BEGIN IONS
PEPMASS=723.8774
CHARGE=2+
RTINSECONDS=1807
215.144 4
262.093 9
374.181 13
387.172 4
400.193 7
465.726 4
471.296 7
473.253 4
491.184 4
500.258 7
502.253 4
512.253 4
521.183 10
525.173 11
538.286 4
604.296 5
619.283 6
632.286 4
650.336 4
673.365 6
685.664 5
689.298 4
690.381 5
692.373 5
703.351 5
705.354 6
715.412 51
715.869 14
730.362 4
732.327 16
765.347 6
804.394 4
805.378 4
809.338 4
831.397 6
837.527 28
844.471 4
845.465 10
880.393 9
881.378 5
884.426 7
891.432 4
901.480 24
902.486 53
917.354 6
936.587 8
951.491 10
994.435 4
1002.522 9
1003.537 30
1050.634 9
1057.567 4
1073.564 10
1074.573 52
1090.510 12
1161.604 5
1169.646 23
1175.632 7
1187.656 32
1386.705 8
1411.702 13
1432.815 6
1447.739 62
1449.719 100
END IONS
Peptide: MEIATGEPFNPIK
Confidence in the match: secure
Calculated monoisotopic mass: 1445.7225 Da
Bond coverage: 6 of 12
Protein: inorganic diphosphatase (AM587_10007706, W2HIV5)
Residues: 382-394
Taxon: Phytophthora nicotianae
Observed mass: 1445.740 Da
Order taken from the database: M1-I3, P8-F9, N10-K13
Annotated peaks: y4 471.296 | y6 715.412 | y7 844.471 | y8 901.480 | y9 1002.522 | y10 1073.564 | b3 374.181 | b7 732.327

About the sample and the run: In terms of species, the sample is from Phytophthora nicotianae. Recorded for this sample: material: zoospore flagella membrane fraction; time: zoospore stage; medium: V8 liquid medium, then 2% water agar for 7 days, zoospores released in water; extract: membrane-enriched (Mem-PER), SDS-PAGE gel band in-gel tryptic digest. Proteins were subjected to digestion with trypsin. MS used: timsTOF Pro.